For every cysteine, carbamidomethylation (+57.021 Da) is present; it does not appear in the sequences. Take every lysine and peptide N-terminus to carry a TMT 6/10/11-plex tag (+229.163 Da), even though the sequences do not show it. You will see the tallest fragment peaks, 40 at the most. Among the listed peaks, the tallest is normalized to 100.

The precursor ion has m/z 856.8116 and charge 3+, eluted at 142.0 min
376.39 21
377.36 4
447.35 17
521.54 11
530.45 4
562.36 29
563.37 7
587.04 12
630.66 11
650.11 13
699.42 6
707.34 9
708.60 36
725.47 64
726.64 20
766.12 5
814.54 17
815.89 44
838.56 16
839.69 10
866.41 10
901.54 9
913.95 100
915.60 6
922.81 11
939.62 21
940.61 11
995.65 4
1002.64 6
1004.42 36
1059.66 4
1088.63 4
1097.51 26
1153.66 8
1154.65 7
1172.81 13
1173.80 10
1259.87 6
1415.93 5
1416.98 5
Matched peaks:
m/z 376.39: y1
m/z 447.35: y2
m/z 562.36: y3
m/z 725.47: y4
m/z 838.56: y5
m/z 939.62: y6
m/z 1153.66: y8
m/z 814.54: b6
m/z 901.54: b7
m/z 1002.64: b8
m/z 1059.66: b9
m/z 530.45: b9 2+
m/z 1172.81: b10
m/z 587.04: b10 2+
m/z 1259.87: b11
m/z 630.66: b11 2+
m/z 1415.93: b13
m/z 708.60: b13 2+
m/z 766.12: b14 2+
m/z 815.89: b15 2+
m/z 866.41: b16 2+
m/z 922.81: b17 2+
m/z 1004.42: b18 2+
m/z 1097.51: b20 2+
m/z 650.11: b12-H2O 2+
m/z 913.95: b17-H2O 2+
m/z 377.36: y1 iso1
m/z 563.37: y3 iso1
m/z 726.64: y4 iso1
m/z 839.69: y5 iso1
m/z 940.61: y6 iso1
m/z 1154.65: y8 iso1
m/z 1173.80: b10 iso1
m/z 1416.98: b13 iso1
Plausible peptides: {"VLASDVSTGLSGVDVTLYDAK": "very strong"}
Molecular formula: C108[13C]8H192N24[15N]2O38 | Calculated monoisotopic mass: 2567.4100 Da | Explained intensity: 94% | Bonds covered: 14 of 20 | Source protein: Nodal modulator 3 (PAPYR_3891, A0ABQ8UQM5) | Taxon: Paratrimastix pyriformis | Order not fixed by the main ion series: V1-V6, G12-V13

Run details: Sampled organism(s): Paratrimastix pyriformis. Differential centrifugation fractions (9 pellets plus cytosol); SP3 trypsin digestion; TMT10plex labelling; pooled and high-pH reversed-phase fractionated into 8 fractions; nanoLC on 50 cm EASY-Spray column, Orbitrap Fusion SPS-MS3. Recorded for this sample: material: cells; tmt channels: differential centrifugation subcellular fractions (LOPIT). Proteins were proteolysed with trypsin. Precursors were fragmented using CID; instrument: Orbitrap Fusion. Low-resolution MS/MS; allow 0.5 m/z on fragment masses.